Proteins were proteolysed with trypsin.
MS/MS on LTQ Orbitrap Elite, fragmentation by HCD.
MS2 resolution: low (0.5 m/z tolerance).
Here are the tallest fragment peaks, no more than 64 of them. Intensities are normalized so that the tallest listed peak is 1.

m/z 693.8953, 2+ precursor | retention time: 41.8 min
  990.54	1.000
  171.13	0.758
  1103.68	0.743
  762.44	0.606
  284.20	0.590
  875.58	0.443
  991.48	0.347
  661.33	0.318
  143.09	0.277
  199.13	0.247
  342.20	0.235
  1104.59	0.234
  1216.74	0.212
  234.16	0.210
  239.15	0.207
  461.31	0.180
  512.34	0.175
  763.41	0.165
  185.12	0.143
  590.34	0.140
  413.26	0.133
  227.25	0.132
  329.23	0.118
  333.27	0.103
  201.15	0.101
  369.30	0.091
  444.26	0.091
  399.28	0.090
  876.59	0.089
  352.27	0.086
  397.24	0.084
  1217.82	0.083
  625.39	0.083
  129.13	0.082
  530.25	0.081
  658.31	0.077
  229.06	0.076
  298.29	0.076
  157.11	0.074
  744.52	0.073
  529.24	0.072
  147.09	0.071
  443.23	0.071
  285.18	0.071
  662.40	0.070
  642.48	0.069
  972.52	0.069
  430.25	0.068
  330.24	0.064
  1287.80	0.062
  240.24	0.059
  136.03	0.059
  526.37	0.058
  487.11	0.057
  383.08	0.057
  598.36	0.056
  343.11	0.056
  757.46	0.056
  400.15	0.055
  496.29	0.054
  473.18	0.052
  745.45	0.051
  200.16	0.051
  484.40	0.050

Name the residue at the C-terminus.
Lysine, written K.

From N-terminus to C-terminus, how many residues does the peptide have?
13 residues in total.

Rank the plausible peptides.
VALLDLTAEQVSK
Reliability: 0.99

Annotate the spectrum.
129.13	y1-H2O
143.09	a2
147.09	y1
171.13	b2
234.16	y2
284.20	b3
333.27	y3
369.30	a4
397.24	b4
443.23	y4-H2O
444.26	y4-NH3
461.31	y4
484.40	a5
512.34	b5
590.34	y5
625.39	b6
661.33	y6
662.40	y6 isotope
744.52	y7-H2O
762.44	y7
763.41	y7 isotope
875.58	y8
876.59	y8 isotope
972.52	y9-H2O
990.54	y9
991.48	y9 isotope
1103.68	y10
1104.59	y10 isotope
1216.74	y11
1217.82	y11 isotope
1287.80	y12

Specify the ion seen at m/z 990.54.
m/z: 990.54 | Ion: y9 | Description: the last 9 residues (DLTAEQVSK), charge 1+

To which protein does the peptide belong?
Multifunctional fusion protein (tpiA, B8I4U5, Ruminiclostridium cellulolyticum), residues 546 to 558.